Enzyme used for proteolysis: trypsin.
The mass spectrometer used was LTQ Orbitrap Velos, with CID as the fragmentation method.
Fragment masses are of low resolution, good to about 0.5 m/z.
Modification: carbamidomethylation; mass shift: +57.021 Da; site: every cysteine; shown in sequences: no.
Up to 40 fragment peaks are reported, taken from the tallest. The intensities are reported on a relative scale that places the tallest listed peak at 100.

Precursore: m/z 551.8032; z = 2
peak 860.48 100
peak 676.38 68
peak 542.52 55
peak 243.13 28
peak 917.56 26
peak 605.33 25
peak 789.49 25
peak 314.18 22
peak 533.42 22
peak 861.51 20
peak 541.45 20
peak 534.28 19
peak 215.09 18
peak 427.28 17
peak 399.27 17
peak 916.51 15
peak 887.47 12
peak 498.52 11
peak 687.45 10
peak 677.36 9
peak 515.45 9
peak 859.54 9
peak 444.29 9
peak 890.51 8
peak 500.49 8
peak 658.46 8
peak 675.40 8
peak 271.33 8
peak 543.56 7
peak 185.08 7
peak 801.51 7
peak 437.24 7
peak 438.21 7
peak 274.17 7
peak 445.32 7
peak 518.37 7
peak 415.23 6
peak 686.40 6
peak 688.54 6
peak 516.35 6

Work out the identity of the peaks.
518.37 -> y4, 605.33 -> y5 +S, 676.38 -> y6 +A, 789.49 -> y7 +I, 860.48 -> y8 +A, 243.13 -> b2 +LE, 314.18 -> b3 +A, 427.28 -> b4 +I, 658.46 -> y6-H2O, 215.09 -> a2, 399.27 -> a4, 686.40 -> a7, 542.52 -> precursor-H2O++, 677.36 -> y6 13C, 861.51 -> y8 13C

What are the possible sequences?
LEAIASELEK
How sure: almost certain, 99%

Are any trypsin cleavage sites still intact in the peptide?
There are none.